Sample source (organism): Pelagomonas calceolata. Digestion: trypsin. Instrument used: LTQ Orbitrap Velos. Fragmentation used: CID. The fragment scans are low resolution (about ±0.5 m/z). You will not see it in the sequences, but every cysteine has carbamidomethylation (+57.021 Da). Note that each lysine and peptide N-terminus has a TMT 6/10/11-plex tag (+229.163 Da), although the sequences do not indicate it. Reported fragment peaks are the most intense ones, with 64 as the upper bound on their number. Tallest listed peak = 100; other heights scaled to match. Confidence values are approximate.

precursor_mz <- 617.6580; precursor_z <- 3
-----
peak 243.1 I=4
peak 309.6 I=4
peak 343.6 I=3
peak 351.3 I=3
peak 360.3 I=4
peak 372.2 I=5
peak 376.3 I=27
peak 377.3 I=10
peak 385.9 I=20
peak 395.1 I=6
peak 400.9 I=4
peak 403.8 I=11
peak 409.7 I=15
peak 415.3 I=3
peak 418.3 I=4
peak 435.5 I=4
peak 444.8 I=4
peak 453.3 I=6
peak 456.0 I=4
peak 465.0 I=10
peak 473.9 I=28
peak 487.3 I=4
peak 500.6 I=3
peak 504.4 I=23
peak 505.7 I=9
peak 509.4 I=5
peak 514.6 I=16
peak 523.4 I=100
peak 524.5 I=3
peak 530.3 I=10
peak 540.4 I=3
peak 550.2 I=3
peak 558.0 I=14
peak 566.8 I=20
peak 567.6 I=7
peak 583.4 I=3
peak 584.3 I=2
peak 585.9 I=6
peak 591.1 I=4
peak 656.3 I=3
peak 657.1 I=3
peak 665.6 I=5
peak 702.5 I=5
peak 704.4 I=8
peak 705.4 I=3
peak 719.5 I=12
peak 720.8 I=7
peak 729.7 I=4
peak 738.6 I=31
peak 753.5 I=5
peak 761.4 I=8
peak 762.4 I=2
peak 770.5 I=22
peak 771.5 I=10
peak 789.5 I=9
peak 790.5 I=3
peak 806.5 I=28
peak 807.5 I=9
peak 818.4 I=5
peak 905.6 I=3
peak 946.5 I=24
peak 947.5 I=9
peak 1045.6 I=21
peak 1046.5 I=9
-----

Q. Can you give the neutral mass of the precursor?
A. Neutral mass = 3 × (m/z − 1.00728) = 1849.952 Da.

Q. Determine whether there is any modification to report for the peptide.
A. No modifications to list.

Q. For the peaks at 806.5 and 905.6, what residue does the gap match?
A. That is a gap of 99.1, so it matches valine (V) (residue mass 99.1).

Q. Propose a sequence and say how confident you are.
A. GQDSSGGQVSTNQK
How sure: secure

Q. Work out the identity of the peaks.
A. 360.3 y4 2+, 376.3 y1, 377.3 y1 isotope, 403.8 y5 2+, 409.7 b7 2+, 415.3 b2, 453.3 y6 2+, 465.0 b8-H2O 2+, 473.9 b8 2+, 487.3 y2-NH3, 504.4 y2, 523.4 b9 2+, 530.3 b3, 558.0 b10-H2O 2+, 566.8 b10 2+, 702.5 y4-NH3, 704.4 b5, 705.4 b5 isotope, 719.5 y4, 738.6 b13 2+, 761.4 b6, 762.4 b6 isotope, 789.5 y5-NH3, 790.5 y5-NH3 isotope, 806.5 y5, 807.5 y5 isotope, 818.4 b7, 905.6 y6, 946.5 b8, 947.5 b8 isotope, 1045.6 b9, 1046.5 b9 isotope

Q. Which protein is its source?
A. Apple domain-containing protein (PECAL_1P07510, A0A8J2S471), residues 315 to 328.

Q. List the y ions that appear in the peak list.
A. y1, y2, y4, y5 and y6.

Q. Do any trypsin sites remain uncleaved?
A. No missed sites.

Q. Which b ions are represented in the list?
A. b2, b3, b5, b6, b7, b8, b9, b10 and b13.